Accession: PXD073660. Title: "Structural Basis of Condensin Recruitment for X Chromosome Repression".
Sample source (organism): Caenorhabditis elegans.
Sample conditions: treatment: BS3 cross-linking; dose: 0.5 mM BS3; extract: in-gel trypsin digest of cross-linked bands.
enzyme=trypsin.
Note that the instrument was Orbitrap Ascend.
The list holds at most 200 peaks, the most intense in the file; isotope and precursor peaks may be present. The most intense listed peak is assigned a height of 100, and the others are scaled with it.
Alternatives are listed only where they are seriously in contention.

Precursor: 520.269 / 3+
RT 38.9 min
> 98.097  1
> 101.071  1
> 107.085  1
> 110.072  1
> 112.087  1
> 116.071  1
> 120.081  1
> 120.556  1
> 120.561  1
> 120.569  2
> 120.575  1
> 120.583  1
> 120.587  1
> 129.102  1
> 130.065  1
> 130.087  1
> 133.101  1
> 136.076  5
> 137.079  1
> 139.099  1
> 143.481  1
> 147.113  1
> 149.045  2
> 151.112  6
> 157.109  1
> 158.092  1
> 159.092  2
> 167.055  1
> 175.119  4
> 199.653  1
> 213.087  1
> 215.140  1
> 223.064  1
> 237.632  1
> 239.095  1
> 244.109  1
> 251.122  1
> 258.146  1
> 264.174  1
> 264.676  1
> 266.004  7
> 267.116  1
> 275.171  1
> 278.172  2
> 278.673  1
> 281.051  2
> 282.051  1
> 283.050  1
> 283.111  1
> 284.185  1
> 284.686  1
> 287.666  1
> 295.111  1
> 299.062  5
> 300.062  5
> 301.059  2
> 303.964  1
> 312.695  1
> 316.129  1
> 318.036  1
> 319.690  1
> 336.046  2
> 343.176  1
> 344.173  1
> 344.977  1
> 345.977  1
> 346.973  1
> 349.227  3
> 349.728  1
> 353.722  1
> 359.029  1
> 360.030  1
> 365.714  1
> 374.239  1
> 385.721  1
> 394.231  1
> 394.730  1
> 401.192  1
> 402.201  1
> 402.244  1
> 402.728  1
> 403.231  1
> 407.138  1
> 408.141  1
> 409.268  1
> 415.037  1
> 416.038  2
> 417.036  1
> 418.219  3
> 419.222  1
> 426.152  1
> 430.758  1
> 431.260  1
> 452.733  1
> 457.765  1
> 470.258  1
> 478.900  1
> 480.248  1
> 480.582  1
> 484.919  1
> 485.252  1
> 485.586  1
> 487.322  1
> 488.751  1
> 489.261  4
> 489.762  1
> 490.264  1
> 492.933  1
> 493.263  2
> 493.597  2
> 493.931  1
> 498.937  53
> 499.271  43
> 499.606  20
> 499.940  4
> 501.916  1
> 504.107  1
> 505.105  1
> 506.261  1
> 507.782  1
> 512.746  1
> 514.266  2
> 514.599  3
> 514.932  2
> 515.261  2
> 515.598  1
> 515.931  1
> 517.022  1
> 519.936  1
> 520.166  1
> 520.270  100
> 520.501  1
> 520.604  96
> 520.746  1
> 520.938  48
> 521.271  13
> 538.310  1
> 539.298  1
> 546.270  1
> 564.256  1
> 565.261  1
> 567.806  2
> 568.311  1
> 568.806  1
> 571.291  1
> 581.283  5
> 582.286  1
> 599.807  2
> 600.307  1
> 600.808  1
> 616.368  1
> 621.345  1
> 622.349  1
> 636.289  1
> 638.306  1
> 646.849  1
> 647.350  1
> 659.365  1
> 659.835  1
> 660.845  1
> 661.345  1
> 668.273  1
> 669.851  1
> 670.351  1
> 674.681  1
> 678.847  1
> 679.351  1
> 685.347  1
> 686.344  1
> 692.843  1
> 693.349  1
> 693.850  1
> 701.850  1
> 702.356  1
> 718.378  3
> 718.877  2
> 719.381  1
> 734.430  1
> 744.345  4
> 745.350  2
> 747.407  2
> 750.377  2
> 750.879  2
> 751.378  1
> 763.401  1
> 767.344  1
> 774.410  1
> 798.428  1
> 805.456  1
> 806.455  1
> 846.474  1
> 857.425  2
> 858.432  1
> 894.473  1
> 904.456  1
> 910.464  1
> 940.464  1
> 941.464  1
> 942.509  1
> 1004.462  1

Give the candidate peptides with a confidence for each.
RRLEM[Oxidation]IYYGWR
Assignment confidence: secure, 99%

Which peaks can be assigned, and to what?
112.09: imm. R-NH3
136.08: imm. Y
137.08: imm. Y iso1
157.11: b2²⁺
158.09: y1-NH3
159.09: imm. W
175.12: y1
278.17: b4²⁺
278.67: b4²⁺ iso1
343.18: b5-NH3²⁺
344.17: y2-NH3
401.19: y3-NH3
409.27: b3-NH3
418.22: y3
419.22: y3 iso1
498.94: precursor-CH4SO³⁺
499.27: precursor-CH4SO³⁺ iso1
499.61: precursor-CH4SO³⁺ iso2
499.94: precursor-CH4SO³⁺ iso3
514.27: precursor-H2O³⁺
514.60: precursor-NH3³⁺
514.93: precursor-NH3³⁺ iso1
520.27: precursor³⁺
520.60: precursor³⁺ iso1
520.94: precursor³⁺ iso2
521.27: precursor³⁺ iso3
538.31: b4-NH3
546.27: RLEM[Oxidation] internal
564.26: y4-NH3
571.29: b8²⁺
581.28: y4
582.29: y4 iso1
599.81: b9²⁺
600.31: b9²⁺ iso1
600.81: b9²⁺ iso2
669.85: y10-CH4SO²⁺
670.35: y10-CH4SO²⁺ iso1
685.35: b5-NH3
686.34: b5-NH3 iso1
692.84: b10²⁺
693.35: b10²⁺ iso1
693.85: b10²⁺ iso2
701.85: y10²⁺
702.36: y10²⁺ iso1
744.35: y5
745.35: y5 iso1
798.43: b6-NH3
857.43: y6
858.43: y6 iso1
940.46: y7-CH4SO
941.46: y7-CH4SO iso1
1004.46: y7

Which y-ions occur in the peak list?
y1, y3, y4, y5, y6, y7 and y10.

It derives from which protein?
Zinc finger protein sdc-3 (sdc-3, P34706), residues 1980 to 1990.

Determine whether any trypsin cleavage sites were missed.
The count is 2, after R1 and R2.